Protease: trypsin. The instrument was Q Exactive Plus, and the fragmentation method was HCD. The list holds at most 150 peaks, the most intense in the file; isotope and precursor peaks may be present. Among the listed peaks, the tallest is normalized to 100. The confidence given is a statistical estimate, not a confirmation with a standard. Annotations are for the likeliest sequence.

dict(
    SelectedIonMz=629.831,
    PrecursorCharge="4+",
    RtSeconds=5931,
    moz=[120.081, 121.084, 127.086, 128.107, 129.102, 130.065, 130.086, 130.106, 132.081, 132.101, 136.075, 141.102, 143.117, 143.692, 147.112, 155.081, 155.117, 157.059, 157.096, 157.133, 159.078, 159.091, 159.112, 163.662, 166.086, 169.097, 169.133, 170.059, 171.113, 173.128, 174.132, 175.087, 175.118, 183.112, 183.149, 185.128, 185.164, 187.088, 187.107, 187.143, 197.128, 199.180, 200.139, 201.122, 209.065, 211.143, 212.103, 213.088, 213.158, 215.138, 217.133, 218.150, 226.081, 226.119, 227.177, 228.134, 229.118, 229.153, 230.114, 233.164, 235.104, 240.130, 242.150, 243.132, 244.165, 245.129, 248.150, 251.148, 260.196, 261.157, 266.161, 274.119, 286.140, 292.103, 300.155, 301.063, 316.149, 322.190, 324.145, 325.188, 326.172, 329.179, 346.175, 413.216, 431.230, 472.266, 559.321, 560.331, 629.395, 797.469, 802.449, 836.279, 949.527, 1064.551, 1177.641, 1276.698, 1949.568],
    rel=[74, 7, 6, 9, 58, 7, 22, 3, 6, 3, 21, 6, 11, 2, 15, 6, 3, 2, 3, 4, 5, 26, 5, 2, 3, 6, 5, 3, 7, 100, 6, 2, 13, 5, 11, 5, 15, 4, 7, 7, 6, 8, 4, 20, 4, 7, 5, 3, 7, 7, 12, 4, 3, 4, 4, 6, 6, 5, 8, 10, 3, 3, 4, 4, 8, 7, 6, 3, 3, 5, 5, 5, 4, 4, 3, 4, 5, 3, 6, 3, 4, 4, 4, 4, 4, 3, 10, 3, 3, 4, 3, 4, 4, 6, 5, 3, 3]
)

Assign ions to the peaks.
147.112: y1
218.150: y2
183.112: y3(2+)
559.321: y5
802.449: y7
949.527: y8
1064.551: y9
1177.641: y10
1276.698: y11
201.122: b2
316.149: b3
129.102: y1-H2O
130.086: y1-NH3
200.139: y2-H2O
173.128: a2
329.179: TQV internal
346.175: PFT internal
413.216: PPFA internal
120.081: F immonium
159.091: W immonium
121.084: F immonium isotope
130.106: y1-H2O isotope
174.132: a2 isotope

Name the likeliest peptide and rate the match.
SIDWHKPFTQVLDFSRPPFAK
ID confidence: confident

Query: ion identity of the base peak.
m/z 173.128 is labelled a2, which refers to the first 2 residues (SI), charge 1+, minus CO.

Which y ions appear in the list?
y1, y2, y3, y5, y7, y8, y9, y10 and y11.